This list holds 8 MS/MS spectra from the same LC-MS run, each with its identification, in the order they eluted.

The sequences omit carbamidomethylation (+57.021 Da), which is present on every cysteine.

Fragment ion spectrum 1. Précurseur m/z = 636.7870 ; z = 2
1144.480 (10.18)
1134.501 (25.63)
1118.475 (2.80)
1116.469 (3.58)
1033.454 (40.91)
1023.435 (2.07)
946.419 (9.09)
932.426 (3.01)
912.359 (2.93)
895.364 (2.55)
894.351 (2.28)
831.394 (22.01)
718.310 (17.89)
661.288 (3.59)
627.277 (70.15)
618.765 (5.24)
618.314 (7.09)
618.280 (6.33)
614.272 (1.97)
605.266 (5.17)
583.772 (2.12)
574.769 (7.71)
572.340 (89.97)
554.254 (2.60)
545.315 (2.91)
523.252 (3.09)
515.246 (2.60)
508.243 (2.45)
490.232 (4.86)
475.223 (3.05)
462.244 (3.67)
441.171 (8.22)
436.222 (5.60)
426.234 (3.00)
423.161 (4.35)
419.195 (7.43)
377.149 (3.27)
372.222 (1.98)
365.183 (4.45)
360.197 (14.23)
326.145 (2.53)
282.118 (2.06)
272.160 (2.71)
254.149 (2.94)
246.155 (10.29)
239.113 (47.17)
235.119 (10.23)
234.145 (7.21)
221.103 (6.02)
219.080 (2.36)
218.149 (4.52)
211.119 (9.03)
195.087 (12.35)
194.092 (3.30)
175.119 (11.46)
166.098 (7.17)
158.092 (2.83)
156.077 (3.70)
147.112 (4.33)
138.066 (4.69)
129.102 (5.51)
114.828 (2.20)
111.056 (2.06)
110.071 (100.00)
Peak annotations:
ion	m/z
y1	175.119
y2	246.155
y3	360.197
y4	475.223
y6	661.288
y7	718.310
y8	831.394
y9	946.419
y10	1033.454
y11	1134.501
b2	239.113
b3	326.145
b4	441.171
b5	554.254
b9	912.359
y1-NH3	158.092
b2-H2O	221.103
b4-H2O	423.161
b9-H2O	894.351
a2	211.119
parent-H2O 2+	627.277
imm H	110.071
Interpretation: HTSDLGGEDNAR via the M+1 peak
Conf.: high
Alternatives: none
Bonds covered: 10 of 11

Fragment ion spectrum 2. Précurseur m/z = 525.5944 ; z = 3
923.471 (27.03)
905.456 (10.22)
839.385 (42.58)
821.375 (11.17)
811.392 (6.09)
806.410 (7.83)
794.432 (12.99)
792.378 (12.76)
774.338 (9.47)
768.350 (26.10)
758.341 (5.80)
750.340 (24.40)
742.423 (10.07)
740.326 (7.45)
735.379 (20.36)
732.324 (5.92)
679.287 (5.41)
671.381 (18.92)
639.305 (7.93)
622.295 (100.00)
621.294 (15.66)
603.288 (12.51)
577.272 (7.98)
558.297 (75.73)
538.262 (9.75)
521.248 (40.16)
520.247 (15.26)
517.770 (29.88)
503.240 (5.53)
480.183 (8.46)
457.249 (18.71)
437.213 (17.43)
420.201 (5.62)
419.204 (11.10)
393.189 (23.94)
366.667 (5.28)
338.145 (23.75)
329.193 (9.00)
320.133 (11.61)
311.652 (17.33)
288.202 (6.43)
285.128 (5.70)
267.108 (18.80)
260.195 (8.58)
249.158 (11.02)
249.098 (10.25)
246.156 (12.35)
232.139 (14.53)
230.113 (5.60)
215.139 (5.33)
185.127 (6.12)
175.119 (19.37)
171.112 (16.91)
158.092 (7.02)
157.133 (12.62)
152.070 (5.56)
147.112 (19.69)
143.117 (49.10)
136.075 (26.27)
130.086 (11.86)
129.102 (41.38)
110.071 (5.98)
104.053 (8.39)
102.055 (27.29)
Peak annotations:
ion	m/z
y1	175.119
y2	246.156
y3	393.189
y4	521.248
y5	622.295
y5 2+	311.652
y6	735.379
y7	806.410
b2	267.108
b3	338.145
b4	437.213
b5	538.262
b6	639.305
b7	768.350
b8	839.385
b8 2+	420.201
y1-NH3	158.092
y3-CH4SO	329.193
y4-CH4SO	457.249
y4-H2O	503.240
y5-CH4SO	558.297
y6-CH4SO	671.381
y7-CH4SO	742.423
b2-H2O	249.098
b3-H2O	320.133
b4-H2O	419.204
b5-H2O	520.247
b6-H2O	621.294
b7-H2O	750.340
b8-H2O	821.375
a1	102.055
a8	811.392
internal AV-CO	143.117
internal AI-CO	157.133
internal AV	171.112
internal AI	185.127
internal IT	215.139
internal TQ	230.113
imm M	104.053
imm H	110.071
Interpretation: EHAVTTEAITQM(ox)AR via the M+1 peak
Conf.: high
Alternatives: none
Bonds covered: 12 of 13

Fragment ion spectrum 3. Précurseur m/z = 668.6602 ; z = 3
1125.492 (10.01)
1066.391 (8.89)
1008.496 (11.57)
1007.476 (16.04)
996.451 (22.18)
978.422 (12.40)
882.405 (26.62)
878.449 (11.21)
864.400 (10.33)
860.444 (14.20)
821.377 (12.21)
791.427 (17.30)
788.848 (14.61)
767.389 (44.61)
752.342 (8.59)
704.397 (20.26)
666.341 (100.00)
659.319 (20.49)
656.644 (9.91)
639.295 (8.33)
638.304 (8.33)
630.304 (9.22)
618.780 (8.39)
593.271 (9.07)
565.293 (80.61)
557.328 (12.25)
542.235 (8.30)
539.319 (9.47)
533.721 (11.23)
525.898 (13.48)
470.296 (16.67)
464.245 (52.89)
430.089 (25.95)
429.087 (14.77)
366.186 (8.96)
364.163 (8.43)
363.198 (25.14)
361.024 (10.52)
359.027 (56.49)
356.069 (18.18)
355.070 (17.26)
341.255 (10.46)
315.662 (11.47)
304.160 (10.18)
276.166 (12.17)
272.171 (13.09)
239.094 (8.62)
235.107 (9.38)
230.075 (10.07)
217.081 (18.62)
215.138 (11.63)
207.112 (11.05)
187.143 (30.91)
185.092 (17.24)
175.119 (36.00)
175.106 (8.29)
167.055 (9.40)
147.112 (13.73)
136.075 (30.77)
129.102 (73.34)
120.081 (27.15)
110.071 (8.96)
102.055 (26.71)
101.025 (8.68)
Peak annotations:
ion	m/z
y1	175.119
y2	276.166
y3	363.198
y4	464.245
y5	565.293
y6	666.341
y7	767.389
y8	882.405
y9	996.451
y10	1125.492
b3	341.255
b4	470.296
b5	557.328
b6	704.397
b7	791.427
b16 2+	864.400
b5-H2O	539.319
b8-H2O	860.444
internal SF-CO	207.112
internal ES	217.081
internal ND	230.075
internal SF	235.107
imm E	102.055
imm F	120.081
Interpretation: KVLESFSSENDTTTTSTR via the M+1 peak
Conf.: high
Alternatives: none
Bonds covered: 15 of 17

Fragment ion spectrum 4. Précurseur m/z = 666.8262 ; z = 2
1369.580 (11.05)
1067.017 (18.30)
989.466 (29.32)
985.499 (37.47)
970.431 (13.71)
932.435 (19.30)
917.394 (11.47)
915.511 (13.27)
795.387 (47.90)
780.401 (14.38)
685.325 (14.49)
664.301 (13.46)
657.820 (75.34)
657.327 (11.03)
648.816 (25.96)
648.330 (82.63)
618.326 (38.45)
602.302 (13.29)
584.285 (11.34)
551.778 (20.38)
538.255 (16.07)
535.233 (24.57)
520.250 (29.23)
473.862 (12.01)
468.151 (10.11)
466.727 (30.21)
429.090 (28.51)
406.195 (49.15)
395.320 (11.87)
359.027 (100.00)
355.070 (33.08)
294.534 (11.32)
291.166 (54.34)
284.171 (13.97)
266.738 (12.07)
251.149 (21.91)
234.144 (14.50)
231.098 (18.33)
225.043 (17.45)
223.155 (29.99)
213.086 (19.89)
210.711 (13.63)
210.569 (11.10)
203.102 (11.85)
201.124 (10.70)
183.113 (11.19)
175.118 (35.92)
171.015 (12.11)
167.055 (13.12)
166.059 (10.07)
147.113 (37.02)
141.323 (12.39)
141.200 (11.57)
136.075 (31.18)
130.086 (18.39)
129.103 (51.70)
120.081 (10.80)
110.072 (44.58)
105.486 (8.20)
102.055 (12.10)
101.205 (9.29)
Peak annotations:
ion	m/z
y1	147.113
y2	234.144
y3	291.166
y4	406.195
y5	535.233
y7	795.387
y8	932.435
y8 2+	466.727
y9	989.466
y10 2+	551.778
y11 2+	602.302
b2	231.098
b5	538.255
b6	685.325
y1-H2O	129.103
y1-NH3	130.086
b2-H2O	213.086
b5-H2O	520.250
b7-H2O	780.401
a1	102.055
a2	203.102
parent-H2O 2+	657.820
imm H	110.072
imm F	120.081
Interpretation: ETIGHFIEN(deam)GSK
Conf.: high
Alternatives: none
Bonds covered: 11 of 11

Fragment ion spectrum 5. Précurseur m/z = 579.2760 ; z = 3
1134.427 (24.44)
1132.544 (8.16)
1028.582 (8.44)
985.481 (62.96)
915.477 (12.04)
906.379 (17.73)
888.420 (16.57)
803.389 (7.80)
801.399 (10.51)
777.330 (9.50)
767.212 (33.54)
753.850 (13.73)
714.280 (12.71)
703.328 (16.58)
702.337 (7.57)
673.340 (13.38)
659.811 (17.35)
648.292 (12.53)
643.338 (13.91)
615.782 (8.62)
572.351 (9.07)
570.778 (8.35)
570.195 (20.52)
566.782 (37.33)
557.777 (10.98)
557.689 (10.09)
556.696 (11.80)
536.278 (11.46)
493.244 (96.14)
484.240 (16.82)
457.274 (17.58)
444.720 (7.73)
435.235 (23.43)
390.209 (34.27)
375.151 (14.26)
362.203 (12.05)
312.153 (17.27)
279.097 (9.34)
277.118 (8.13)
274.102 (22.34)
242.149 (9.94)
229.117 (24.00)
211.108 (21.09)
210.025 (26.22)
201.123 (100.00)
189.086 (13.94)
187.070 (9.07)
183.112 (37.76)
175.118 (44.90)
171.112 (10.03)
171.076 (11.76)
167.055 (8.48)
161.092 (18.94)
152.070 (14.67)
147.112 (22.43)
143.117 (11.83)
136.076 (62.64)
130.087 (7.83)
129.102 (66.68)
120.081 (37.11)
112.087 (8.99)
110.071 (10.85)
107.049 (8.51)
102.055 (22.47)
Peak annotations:
ion	m/z
y1	175.118
y3	435.235
y4	536.278
y5	673.340
y7	801.399
y8	888.420
y8 2+	444.720
y9	985.481
y9 2+	493.244
y10	1132.544
y10 2+	566.782
y12 2+	659.811
y13 2+	703.328
y14 2+	753.850
y15 2+	803.389
b2	229.117
y9-H2O 2+	484.240
y10-H2O 2+	557.777
b2-H2O	211.108
b3-H2O	312.153
a1	102.055
a2	201.123
internal TS-CO	161.092
internal TS-H2O	171.076
internal GE	187.070
internal TS	189.086
internal SGE	274.102
internal EF	277.118
internal TSGE	375.151
imm H	110.071
imm R-NH3	112.087
imm F	120.081
imm Y	136.076
Interpretation: EVTSGEFPSGAHTPYR via the M+1 peak
Conf.: high
Alternatives: none
Bonds covered: 12 of 15

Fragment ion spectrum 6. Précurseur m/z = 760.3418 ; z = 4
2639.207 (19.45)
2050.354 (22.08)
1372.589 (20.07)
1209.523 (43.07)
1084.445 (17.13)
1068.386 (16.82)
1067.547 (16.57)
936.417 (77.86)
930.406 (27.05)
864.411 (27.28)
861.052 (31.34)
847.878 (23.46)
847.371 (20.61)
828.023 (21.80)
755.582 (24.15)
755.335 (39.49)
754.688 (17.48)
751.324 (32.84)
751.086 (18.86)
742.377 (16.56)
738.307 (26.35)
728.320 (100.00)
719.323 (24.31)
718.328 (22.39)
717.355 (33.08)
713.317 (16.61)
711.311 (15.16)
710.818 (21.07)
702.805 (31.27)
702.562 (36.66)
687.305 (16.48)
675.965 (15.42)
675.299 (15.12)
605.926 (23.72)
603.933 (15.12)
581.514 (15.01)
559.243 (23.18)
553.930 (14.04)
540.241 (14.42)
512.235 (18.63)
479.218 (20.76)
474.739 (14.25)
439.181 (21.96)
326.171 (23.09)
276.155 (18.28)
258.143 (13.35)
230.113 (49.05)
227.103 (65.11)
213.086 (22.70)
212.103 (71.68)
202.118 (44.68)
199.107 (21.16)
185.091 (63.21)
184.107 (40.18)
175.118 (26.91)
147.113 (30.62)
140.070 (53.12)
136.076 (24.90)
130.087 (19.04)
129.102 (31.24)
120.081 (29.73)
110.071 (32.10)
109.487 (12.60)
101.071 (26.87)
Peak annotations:
ion	m/z
y1	147.113
y2	276.155
y6	717.355
y7	864.411
y10	1209.523
y11	1372.589
y12 2+	755.335
y14 2+	847.371
y19 2+	1084.445
y22 3+	828.023
y23 3+	861.052
y25 3+	936.417
y25 4+	702.562
b2	230.113
y1-H2O	129.102
y1-NH3	130.087
y2-H2O	258.143
b2-H2O	212.103
b2-NH3	213.086
b4-NH3	439.181
a1	101.071
a2	202.118
parent-NH3 4+	755.582
internal SP	185.091
internal TP	199.107
internal PE	227.103
internal PEV	326.171
internal PEVAD	512.235
imm H	110.071
imm F	120.081
imm Y	136.076
y14 2+ 13C	847.878
Interpretation: QTPEVADKEGNSSPSHYTDEFGQQQEK via the M+2 peak
Conf.: fairly high
Alternatives: none
Bonds covered: 12 of 26

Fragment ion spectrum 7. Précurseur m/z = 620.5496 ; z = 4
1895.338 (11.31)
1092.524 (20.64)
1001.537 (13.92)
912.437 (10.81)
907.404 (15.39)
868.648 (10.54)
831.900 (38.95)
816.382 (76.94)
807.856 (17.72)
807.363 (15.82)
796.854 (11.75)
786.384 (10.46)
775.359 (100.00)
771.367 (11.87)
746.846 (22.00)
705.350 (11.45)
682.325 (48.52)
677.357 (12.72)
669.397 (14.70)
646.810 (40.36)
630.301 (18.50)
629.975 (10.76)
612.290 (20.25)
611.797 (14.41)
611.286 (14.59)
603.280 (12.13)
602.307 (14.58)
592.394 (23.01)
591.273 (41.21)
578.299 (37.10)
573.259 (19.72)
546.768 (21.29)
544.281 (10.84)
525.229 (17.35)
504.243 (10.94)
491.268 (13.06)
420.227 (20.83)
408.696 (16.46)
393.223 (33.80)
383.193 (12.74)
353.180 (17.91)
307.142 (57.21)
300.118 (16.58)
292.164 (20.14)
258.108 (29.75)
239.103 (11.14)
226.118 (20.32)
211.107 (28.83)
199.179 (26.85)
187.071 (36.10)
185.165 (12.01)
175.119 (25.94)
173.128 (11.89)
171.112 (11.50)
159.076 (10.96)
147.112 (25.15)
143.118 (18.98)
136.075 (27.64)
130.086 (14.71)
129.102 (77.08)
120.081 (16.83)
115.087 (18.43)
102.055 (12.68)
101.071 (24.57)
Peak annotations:
ion	m/z
y1	147.112
y2	307.142
y3	420.227
y4	491.268
y5	578.299
y6	677.357
y8	907.404
y10	1092.524
y10 2+	546.768
y11 2+	611.286
y12 2+	646.810
y13 2+	682.325
y14 2+	746.846
y15 2+	775.359
y16 2+	831.900
y18 3+	629.975
b2	292.164
b4	504.243
b5	591.273
b7	816.382
b7 2+	408.696
b15 2+	786.384
y1-H2O	129.102
y1-NH3	130.086
b5-H2O	573.259
b8-NH3	912.437
internal IG-CO	143.118
internal SA	159.076
internal IG	171.112
internal GE	187.071
internal PQ	226.118
internal GEA	258.108
internal PDS	300.118
internal PDSPQ	525.229
imm Q	101.071
imm E	102.055
imm Y	136.075
Interpretation: KYPDSPQIGEAAEGKDDVSAICK via the M+1 peak
Conf.: high
Alternatives: none
Bonds covered: 17 of 22

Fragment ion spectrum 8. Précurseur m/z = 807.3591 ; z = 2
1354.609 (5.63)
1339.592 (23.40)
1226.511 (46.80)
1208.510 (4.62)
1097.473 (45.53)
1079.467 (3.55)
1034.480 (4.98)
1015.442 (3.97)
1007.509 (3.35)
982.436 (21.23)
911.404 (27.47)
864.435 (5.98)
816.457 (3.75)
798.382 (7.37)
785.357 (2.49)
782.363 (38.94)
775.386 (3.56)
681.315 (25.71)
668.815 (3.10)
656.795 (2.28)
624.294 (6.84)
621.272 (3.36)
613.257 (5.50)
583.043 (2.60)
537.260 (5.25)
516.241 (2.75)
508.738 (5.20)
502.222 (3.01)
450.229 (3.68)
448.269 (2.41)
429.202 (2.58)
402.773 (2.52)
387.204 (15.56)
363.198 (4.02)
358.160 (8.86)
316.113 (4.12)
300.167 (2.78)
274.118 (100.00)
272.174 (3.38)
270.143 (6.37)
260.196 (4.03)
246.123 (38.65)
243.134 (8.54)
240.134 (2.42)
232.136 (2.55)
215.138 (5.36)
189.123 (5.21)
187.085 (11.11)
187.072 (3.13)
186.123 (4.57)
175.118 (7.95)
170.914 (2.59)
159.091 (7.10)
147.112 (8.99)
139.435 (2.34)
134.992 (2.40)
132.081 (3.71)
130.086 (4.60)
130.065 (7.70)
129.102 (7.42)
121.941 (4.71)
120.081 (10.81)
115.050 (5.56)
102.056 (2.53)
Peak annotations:
ion	m/z
y1	175.118
y3	363.198
y4	450.229
y5	537.260
y6	624.294
y7	681.315
y8	782.363
y9	911.404
y10	982.436
y11	1097.473
y12	1226.511
y13	1339.592
b2	274.118
b3	387.204
b4	516.241
y11-H2O	1079.467
y12-H2O	1208.510
b5-H2O	613.257
a2	246.123
internal DA	187.072
internal LE-CO	215.138
internal LE	243.134
internal WL-CO	272.174
internal WL	300.167
internal EDA	316.113
internal LED	358.160
imm E	102.056
imm W	159.091
Interpretation: SWLEDAETGSSSSTR via the M+1 peak
Conf.: high
Alternatives: none
Bonds covered: 12 of 14

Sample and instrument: Organism of origin: Marchantia polymorpha. Conditions of this sample: run type: fraction series; material: thallus with rhizoids; pooled conditions: Tak-1, Tak-2, Mpfer-1, Mpmri-1; extract: strong cation exchange fractionation; fraction: SCX fraction 7. Proteins were subjected to digestion with trypsin. How were the spectra acquired? On Q Exactive Plus, using HCD.